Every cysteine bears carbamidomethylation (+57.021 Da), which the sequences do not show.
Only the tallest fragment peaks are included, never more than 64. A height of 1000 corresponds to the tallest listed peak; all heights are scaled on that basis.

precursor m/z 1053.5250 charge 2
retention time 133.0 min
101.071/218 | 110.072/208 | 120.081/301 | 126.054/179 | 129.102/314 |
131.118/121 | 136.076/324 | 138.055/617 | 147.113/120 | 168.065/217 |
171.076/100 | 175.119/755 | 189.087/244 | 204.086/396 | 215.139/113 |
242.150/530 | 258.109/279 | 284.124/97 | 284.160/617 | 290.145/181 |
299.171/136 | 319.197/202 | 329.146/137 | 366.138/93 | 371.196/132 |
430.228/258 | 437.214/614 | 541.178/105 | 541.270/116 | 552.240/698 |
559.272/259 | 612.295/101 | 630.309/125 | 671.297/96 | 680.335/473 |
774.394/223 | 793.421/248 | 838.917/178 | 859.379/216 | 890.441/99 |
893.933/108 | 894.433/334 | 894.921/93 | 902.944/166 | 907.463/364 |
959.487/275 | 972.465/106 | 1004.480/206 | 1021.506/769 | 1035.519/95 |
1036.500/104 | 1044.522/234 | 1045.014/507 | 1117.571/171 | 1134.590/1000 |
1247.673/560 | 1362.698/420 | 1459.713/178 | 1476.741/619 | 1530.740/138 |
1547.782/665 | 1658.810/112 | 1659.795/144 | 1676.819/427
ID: STLQEANDILNNLKDFDR - very high
Formula: C89H144N26O33 | Calculated mass: 2105.0389 Da | Mass error: -1.6 ppm | Matched intensity: 79% | Protein: Laminin subunit gamma-1 (Lamc1, P02468) | Position in protein: 1356-1373 | Taxon: Mus musculus | Order taken from the database: S1-T2
Peaks accounted for: 175.119 [y1], 290.145 [y2], 437.214 [y3], 552.240 [y4], 680.335 [y5], 793.421 [y6], 907.463 [y7], 1021.506 [y8], 1134.590 [y9], 1247.673 [y10], 1362.698 [y11], 1476.741 [y12], 1547.782 [y13], 774.394 [y13²⁺], 1676.819 [y14], 838.917 [y14²⁺], 902.944 [y15²⁺], 959.487 [y16²⁺], 189.087 [b2], 430.228 [b4], 559.272 [b5], 630.309 [b6], 859.379 [b8], 972.465 [b9], 890.441 [y7-NH3], 1004.480 [y8-NH3], 1117.571 [y9-NH3], 1459.713 [y12-NH3], 1530.740 [y13-NH3], 1658.810 [y14-H2O], 1659.795 [y14-NH3], 893.933 [y15-H2O²⁺], 894.433 [y15-NH3²⁺], 171.076 [b2-H2O], 284.160 [b3-H2O], 612.295 [b6-H2O], 1044.522 [precursor-H2O²⁺], 1045.014 [precursor-NH3²⁺], 215.139 [int(TL)], 242.150 [int(LQ)], 258.109 [int(QE)], 329.146 [int(QEA)], 101.071 [immonium Q], 120.081 [immonium F]

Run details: The sample originates from Mus musculus. Proteins were subjected to digestion with trypsin.